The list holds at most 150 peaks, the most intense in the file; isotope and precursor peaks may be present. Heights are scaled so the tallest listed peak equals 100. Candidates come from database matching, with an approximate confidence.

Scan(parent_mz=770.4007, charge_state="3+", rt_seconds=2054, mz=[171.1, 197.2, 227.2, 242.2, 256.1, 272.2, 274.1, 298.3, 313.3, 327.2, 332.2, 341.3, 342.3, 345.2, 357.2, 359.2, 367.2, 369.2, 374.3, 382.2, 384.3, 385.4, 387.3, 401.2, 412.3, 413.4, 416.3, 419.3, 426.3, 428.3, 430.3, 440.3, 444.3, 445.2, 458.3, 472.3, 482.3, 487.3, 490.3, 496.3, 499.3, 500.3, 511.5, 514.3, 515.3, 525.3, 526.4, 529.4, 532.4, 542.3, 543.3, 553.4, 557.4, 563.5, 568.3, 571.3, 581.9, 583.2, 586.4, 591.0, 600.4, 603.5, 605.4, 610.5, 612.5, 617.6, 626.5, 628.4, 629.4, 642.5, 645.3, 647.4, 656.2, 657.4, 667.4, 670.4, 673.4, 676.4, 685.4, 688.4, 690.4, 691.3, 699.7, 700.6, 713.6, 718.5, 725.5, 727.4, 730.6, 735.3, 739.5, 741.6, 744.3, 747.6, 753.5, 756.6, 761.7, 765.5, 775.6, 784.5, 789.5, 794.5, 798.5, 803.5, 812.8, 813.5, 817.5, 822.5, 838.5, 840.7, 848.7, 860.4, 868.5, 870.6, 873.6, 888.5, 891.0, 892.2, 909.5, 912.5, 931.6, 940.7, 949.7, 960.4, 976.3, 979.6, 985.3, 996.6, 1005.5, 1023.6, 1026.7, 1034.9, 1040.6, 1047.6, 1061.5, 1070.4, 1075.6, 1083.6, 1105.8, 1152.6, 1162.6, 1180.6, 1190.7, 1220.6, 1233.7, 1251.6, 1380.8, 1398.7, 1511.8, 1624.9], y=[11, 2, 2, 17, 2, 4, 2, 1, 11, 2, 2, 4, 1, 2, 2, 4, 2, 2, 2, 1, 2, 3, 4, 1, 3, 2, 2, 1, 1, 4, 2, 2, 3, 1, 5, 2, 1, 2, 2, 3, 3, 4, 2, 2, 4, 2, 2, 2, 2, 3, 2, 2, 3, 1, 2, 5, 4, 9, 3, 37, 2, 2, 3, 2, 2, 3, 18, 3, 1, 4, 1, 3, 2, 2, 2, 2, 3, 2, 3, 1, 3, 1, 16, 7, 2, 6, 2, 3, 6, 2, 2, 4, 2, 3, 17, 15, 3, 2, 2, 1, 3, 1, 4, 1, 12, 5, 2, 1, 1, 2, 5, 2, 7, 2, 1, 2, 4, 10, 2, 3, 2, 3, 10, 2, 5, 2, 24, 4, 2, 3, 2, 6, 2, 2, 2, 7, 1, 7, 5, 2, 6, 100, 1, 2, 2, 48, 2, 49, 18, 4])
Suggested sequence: VAAVADSALLFAPSQDGISHSPR
Assignment confidence: 0.99
Modified residues: none
Elemental formula: C101H161N29O33
Mass error: -0.4 ppm
Share of listed intensity explained: 63%
Bonds covered: 20 of 22
Neutral mass: 2308.180 Da
Explained peaks: b2 at 171.1 | b3 at 242.2 | y2 at 272.2 | a4 at 313.3 | y3 at 359.2 | b5 at 412.3 | y4 at 496.3 | y5 at 583.2 | a7 at 586.4 | y11 2+ at 591.0 | y12 2+ at 626.5 | b8 at 685.4 | y13 2+ at 699.7 | y7 at 753.5 | y14 2+ at 756.6 | b9 at 798.5 | y15 2+ at 812.8 | y16 2+ at 848.7 | y8 at 868.5 | y17 2+ at 892.2 | y18 2+ at 949.7 | y19 2+ at 985.3 | y9 at 996.6 | y10 at 1083.6 | y22 2+ at 1105.8 | y11-H2O at 1162.6 | y11 at 1180.6 | y12 at 1251.6 | y13 at 1398.7 | y14 at 1511.8 | y15 at 1624.9

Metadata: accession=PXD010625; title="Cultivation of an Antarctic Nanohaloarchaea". The sample: run type: fraction series; organism: Candidatus Nanohaloarchaeum antarcticus with Halorubrum lacusprofundi (enrichment co-culture); material: cells (whole cell protein extract); extract: SDS-PAGE gel slice, in-gel trypsin digest; fraction: gel slice 52-95 kDa. The protease used was trypsin. Acquired on Orbitrap Fusion Lumos. Fragment masses are of low resolution, good to about 0.5 m/z.